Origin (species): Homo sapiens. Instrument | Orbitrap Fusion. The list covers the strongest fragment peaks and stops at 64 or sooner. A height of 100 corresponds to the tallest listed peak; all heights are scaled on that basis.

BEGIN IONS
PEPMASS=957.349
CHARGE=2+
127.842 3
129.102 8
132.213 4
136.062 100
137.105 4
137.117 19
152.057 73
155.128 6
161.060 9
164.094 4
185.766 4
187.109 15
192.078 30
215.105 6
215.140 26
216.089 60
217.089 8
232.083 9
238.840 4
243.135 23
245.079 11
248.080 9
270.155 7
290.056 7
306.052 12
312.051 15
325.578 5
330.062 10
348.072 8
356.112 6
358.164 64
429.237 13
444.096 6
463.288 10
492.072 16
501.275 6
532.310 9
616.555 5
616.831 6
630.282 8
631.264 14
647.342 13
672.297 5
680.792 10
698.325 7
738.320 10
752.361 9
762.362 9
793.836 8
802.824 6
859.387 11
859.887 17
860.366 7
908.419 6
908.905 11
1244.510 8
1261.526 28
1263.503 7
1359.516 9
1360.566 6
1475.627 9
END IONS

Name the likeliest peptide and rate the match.
1) IEDVGS[+79.9663]DEEDDS[+79.9663]GK[+8.0142]DK[+8.0142] [near certain, 99%]

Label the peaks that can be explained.
137.12 y1-H2O
155.13 y1
215.14 a2
243.14 b2
270.16 y2
358.16 b3
463.29 y4
532.31 y5-H3PO4
630.28 y5
647.34 y6-H3PO4
762.36 y7-H3PO4
1359.52 y12-H3PO4